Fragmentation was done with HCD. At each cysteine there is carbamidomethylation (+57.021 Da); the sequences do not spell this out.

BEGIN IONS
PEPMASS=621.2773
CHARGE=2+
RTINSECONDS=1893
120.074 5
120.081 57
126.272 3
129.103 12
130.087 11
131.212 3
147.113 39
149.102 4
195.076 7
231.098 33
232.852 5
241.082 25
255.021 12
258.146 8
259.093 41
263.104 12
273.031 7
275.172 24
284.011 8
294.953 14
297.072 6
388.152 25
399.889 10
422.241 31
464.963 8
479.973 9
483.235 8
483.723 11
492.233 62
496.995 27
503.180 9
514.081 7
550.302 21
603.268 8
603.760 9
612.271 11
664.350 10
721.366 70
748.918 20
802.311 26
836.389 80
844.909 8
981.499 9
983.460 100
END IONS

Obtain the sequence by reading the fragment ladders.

The precursor ion (m/z 621.2773, charge 2+) has a neutral mass of 1240.540 Da.

In the y series, reading runs from the C-terminus and begins at water plus a proton (19.018):
y1 147.113: +128.095 = K
y2 275.172: +128.059 = Q
y3 422.241: +147.069 = F
y4 550.302: +128.061 = Q
y6 721.366: +171.064 = possibly G + N (order not shown)
y7 836.389: +115.023 = D
y8 983.460: +147.071 = F
Step from the last y ion to MH+: 258.09 = a gap consistent with E + E

The steps fix {258.09}FD{171.064}QFQK, where a mass stands for residues that they leave open.

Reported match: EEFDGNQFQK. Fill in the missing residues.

258.09 Da is EE, whose residues add up to 258.085.
171.064 Da is GN, whose residues add up to 171.064.
Calculated mass 1240.536 Da; observed 1240.540 Da.

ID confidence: 99%
Assignments:
y1	147.113
y2	275.172
y3	422.241
y4	550.302
y6	721.366
y7	836.389
y8	983.460
y8²⁺	492.233
b2	259.093
y1-H2O	129.103
y1-NH3	130.087
y2-NH3	258.146
y8-NH3²⁺	483.723
b2-H2O	241.082
b3-H2O	388.152
b4-H2O	503.180
a2	231.098
p-H2O²⁺	612.271
internal FD	263.104
immonium F	120.081